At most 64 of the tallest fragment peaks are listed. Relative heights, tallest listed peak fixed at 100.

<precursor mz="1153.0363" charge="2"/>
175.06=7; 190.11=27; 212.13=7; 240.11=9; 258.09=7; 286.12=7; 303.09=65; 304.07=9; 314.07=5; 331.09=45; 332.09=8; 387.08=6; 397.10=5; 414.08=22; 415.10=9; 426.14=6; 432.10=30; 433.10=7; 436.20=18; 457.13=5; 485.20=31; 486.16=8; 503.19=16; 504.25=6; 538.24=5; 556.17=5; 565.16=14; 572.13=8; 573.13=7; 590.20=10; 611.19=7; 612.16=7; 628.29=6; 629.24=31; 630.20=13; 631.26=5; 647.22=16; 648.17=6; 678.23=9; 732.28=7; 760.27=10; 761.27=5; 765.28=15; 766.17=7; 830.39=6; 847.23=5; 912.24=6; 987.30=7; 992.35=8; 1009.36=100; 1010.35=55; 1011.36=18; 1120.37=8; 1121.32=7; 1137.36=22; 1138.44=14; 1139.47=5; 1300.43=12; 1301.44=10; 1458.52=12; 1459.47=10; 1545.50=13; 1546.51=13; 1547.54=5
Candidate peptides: {"(+57.02)-C(+57.02)LTASGISGTYQPFSLETC(+57.02)R": "75%"}
Ion assignments: [(1009.36, "y8"), (303.09, "a2"), (1010.35, "y8 isotope"), (331.09, "b2"), (629.24, "b6-H2O"), (485.20, "b4-H2O"), (432.10, "b3"), (190.11, "a1"), (414.08, "b3-H2O"), (1137.36, "y9"), (436.20, "y3"), (503.19, "b4"), (647.22, "b6"), (765.28, "y6"), (1138.44, "y9 isotope"), (565.16, "y4"), (630.20, "b6-H2O isotope"), (1545.50, "y13"), (1546.51, "y13 isotope"), (1458.52, "y12"), (1300.43, "y10"), (1459.47, "y12 isotope"), (1301.44, "y10 isotope"), (760.27, "b7"), (590.20, "b5"), (678.23, "y5"), (572.13, "b5-H2O"), (486.16, "b4-H2O isotope"), (1120.37, "y9-NH3"), (992.35, "y8-NH3"), (175.06, "y1"), (732.28, "a7"), (987.30, "b10-H2O"), (766.17, "y6 isotope"), (433.10, "b3 isotope"), (648.17, "b6 isotope"), (912.24, "y7"), (504.25, "b4 isotope"), (314.07, "b2-NH3"), (847.23, "b8"), (761.27, "b7 isotope")]

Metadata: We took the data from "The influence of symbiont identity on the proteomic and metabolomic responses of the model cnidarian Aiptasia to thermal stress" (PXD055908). Species of origin: Exaiptasia diaphana. Experimental condition: material: host tissue fraction (symbionts removed). Enzyme: trypsin. Acquisition details: instrument Orbitrap Fusion Lumos, fragmentation HCD. Fragment m/z values are accurate only to about 0.5.